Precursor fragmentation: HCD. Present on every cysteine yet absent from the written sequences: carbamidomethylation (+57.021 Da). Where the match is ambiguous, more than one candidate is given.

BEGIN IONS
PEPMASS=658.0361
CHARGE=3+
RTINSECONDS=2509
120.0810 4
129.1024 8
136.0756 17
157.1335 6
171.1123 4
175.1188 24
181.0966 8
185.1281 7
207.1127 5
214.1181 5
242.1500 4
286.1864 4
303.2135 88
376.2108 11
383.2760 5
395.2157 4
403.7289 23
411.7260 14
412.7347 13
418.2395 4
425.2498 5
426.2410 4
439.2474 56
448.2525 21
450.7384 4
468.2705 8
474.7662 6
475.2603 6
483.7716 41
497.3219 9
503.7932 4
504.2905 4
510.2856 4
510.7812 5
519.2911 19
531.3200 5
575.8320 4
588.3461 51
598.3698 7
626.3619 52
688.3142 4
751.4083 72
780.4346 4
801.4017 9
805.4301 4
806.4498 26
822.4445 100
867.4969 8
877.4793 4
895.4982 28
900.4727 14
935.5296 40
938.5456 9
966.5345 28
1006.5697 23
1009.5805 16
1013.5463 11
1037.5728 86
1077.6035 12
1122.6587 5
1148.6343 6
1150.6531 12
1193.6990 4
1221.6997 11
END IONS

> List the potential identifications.
RIINEPTAAAIAYGLDKR 99%

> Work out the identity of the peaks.
822.4445 y_7, 303.2135 y_2, 1037.5728 b_10, 751.4083 y_6, 439.2474 b_8-H2O 2+, 626.3619 b_5, 588.3461 y_5, 483.7716 b_9 2+, 935.5296 y_8, 895.4982 b_8, 966.5345 b_9, 806.4498 b_7-H2O, 175.1188 y_1, 403.7289 b_7-H2O 2+, 1006.5697 y_9, 448.2525 b_8 2+, 519.2911 b_10 2+, 136.0756 immonium Y, 1009.5805 a_10, 411.7260 y_7 2+, 412.7347 b_7 2+, 1077.6035 y_10, 1150.6531 b_11, 376.2108 y_6 2+, 1221.6997 b_12, 497.3219 b_4, 938.5456 a_9, 468.2705 y_8 2+, 598.3698 a_5, 185.1281 internal AI, 475.2603 b_9-NH3 2+, 157.1335 internal AI-CO, 1148.6343 y_11, 474.7662 b_9-H2O 2+, 531.3200 y_4, 383.2760 b_3, 1122.6587 a_11, 214.1181 internal AAA, 510.7812 b_10-NH3 2+, 575.8320 b_11 2+, 418.2395 y_3, 171.1123 internal GL, 510.2856 b_10-H2O 2+, 286.1864 y_2-NH3, 1193.6990 a_12

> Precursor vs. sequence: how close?
Error in ppm: -1.9 (calculated m/z 658.0373).

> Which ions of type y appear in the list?
y1, y2, y3, y4, y5, y6, y7, y8, y9, y10 and y11.

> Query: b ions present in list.
b3, b4, b5, b7, b8, b9, b10, b11 and b12.